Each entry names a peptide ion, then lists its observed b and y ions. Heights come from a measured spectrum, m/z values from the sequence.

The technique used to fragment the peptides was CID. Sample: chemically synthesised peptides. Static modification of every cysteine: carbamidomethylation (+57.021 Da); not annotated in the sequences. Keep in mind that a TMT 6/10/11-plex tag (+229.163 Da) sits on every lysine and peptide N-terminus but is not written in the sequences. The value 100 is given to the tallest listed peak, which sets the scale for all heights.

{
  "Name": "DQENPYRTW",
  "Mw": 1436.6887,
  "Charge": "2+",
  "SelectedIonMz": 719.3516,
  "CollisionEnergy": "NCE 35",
  "peakList": [[602.298, 100, "b3"], [566.783, 71, "b7++"], [345.197, 63, "b1"], [617.307, 63, "b8++"], [836.405, 63, "y6"], [1093.506, 61, "y8"], [976.457, 29, "b6"], [473.256, 27, "b2"], [625.309, 14, "y4"], [965.448, 14, "y7"], [306.145, 10, "y2"], [462.246, 8, "y3"], [813.394, 6, "b5"], [483.227, 4, "y7++"], [547.257, 2, "y8++"], [722.362, 2, "y5"], [1132.558, 2, "b7"]]
}

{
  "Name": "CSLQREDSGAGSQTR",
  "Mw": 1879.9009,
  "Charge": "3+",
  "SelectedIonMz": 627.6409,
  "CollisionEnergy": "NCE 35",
  "peakList": [[559.777, 100, "b7++"], [763.369, 81, "y8"], [803.378, 24, "b13++"], [590.317, 18, "b3"], [695.833, 18, "b11++"], [676.337, 17, "y7"], [548.279, 16, "y5"], [718.376, 16, "b4"], [853.902, 14, "b14++"], [667.322, 13, "b10++"], [878.396, 12, "y9"], [437.742, 11, "b5++"], [477.233, 10, "b2"], [502.263, 10, "b6++"], [739.349, 10, "b12++"], [746.361, 10, "y14++"], [1007.439, 8, "y10"], [631.803, 7, "b9++"], [390.201, 6, "b1"], [603.293, 6, "b8++"], [619.316, 4, "y6"], [491.257, 3, "y4"], [582.274, 3, "y11++"], [702.845, 3, "y13++"], [404.225, 2, "y3"], [646.303, 2, "y12++"], [276.167, 1, "y2"], [1118.546, 1, "b7"]]
}

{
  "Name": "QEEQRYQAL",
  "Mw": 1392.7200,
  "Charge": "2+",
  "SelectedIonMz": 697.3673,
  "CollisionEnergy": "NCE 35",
  "peakList": [[596.301, 100, "b7++"], [616.314, 95, "b3"], [778.421, 93, "y6"], [631.820, 56, "b8++"], [487.271, 48, "b2"], [907.463, 41, "y7"], [1036.506, 37, "y8"], [450.740, 31, "b5++"], [744.373, 26, "b4"], [358.229, 23, "b1"], [532.272, 12, "b6++"], [650.362, 11, "y5"], [900.474, 8, "b5"], [518.757, 7, "y8++"], [1063.537, 4, "b6"], [1191.596, 3, "b7"], [494.261, 2, "y4"], [331.198, 1, "y3"], [1262.633, 1, "b8"]]
}